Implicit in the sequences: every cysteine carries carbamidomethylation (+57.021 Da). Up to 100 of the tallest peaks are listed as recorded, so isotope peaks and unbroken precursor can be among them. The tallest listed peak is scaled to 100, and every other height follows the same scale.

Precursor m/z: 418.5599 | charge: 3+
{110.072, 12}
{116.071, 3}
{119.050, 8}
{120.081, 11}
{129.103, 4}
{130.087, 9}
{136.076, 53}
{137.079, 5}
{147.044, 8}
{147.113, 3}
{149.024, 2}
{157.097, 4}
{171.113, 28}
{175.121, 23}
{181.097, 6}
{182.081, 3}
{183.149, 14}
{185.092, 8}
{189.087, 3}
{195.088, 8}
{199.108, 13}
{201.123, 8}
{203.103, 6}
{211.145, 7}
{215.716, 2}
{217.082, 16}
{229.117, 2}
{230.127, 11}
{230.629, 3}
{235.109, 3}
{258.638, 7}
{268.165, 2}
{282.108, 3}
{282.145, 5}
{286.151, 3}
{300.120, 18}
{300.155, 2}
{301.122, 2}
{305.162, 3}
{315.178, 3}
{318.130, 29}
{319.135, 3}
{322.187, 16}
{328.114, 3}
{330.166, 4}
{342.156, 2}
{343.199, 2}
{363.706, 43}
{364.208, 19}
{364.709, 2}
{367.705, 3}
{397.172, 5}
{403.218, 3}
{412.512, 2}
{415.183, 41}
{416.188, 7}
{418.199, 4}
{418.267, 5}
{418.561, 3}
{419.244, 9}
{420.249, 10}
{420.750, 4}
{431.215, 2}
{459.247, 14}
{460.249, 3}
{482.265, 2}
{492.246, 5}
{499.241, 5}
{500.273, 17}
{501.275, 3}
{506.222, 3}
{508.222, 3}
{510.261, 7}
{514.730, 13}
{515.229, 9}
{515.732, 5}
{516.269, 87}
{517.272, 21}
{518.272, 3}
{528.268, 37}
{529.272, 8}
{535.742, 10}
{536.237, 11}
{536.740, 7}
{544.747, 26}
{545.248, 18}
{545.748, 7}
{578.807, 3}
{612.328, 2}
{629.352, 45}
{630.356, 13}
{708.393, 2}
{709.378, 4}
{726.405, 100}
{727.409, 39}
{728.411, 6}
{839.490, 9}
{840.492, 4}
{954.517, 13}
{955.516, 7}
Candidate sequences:
  PTTDLPLGHFR | firm, 99%
Formula: C57H88N16O16 | Monoisotopic mass: 1252.6564 Da | Matched intensity: 77% | Cleavages seen: 10 of 10 | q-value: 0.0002 | Observed mass: 1252.658 Da | Specificity: one end was not made by the enzyme
Assignments: 726.405 (y6) | 516.269 (y4) | 629.352 (y5) | 363.706 (y6++) | 415.183 (b4) | 727.409 (y6 13C) | 528.268 (b5) | 318.130 (internal TTD) | 171.113 (a2) | 175.121 (y1) | 517.272 (y4 13C) | 364.208 (y6++ 13C) | 300.120 (internal TTD-H2O) | 500.273 (a5) | 217.082 (internal TD) | 322.187 (y2) | 183.149 (internal LP-CO) | 459.247 (y3) | 199.108 (b2) | 954.517 (y8) | 630.356 (y5 13C) | 110.072 (immonium H) | 120.081 (immonium F) | 230.127 (y3++) | 420.249 (y7++) | 839.490 (y7) | 201.123 (internal DL-CO) | 529.272 (b5 13C) | 195.088 (internal GH) | 185.092 (internal TT-H2O) | 955.516 (y8 13C) | 211.145 (internal LP) | 258.638 (y4++) | 510.261 (b5-H2O) | 416.188 (b4 13C) | 181.097 (b2-H2O) | 203.103 (internal TT) | 728.411 (y6 13C2) | 499.241 (y4-NH3) | 397.172 (b4-H2O) | 282.145 (b3-H2O) | 709.378 (y6-NH3) | 420.750 (y7++ 13C) | 330.166 (internal TDL) | 840.492 (y7 13C) | 418.561 (prec+++) | 501.275 (a5 13C) | 305.162 (y2-NH3) | 518.272 (y4 13C2) | 319.135 (internal TTD 13C) | 460.249 (y3 13C) | 315.178 (y5++) | 189.087 (internal TD-CO) | 578.807 (y10++) | 230.629 (y3++ 13C) | 342.156 (internal GHF) | 300.155 (b3) | 612.328 (y5-NH3) | 364.709 (y6++ 13C2) | 268.165 (internal PLG) | 431.215 (internal TTDL) | 301.122 (internal TTD-H2O 13C) | 229.117 (internal DL)

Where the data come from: Conditions of this sample: organism: Gallus gallus; fraction: high-pH fraction 7. The proteins underwent trypsin digestion. Spectra from Q Exactive, fragmentation method HCD.